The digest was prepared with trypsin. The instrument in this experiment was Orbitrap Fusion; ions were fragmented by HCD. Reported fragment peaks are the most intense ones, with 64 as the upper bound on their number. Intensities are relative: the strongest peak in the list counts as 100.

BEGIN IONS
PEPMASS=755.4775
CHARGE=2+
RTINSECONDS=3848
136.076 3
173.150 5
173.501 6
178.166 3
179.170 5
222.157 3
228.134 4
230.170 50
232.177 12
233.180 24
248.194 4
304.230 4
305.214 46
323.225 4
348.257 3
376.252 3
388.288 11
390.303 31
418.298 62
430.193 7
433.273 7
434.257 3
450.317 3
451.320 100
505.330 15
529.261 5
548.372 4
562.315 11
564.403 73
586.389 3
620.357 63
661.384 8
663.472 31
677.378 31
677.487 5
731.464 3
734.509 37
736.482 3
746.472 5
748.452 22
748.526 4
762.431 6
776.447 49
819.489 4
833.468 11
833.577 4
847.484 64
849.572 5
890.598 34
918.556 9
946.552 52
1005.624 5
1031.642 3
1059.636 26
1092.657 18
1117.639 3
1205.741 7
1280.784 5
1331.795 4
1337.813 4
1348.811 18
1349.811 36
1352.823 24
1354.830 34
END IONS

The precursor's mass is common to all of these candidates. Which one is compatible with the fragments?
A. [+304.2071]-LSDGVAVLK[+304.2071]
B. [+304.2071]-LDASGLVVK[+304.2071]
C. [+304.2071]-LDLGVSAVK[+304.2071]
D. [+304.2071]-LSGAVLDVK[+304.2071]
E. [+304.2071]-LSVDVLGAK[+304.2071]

Answer: A ([+304.2071]-LSDGVAVLK[+304.2071]). How many b and y ions does each candidate match? 16 for A, 4 for B, 4 for C, 6 for D and 6 for E.

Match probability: 99%
Peak assignments: 228.134 [internal-GVA], 305.214 [intact tag], 390.303 [a1], 418.298 [b1], 451.320 [y1], 505.330 [b2], 564.403 [y2], 620.357 [b3], 663.472 [y3], 677.378 [b4], 734.509 [y4], 746.472 [p-H2O(2+)], 748.452 [a5], 776.447 [b5], 819.489 [a6], 833.577 [y5], 847.484 [b6], 890.598 [y6], 918.556 [a7], 946.552 [b7], 1005.624 [y7], 1031.642 [a8], 1059.636 [b8], 1092.657 [y8]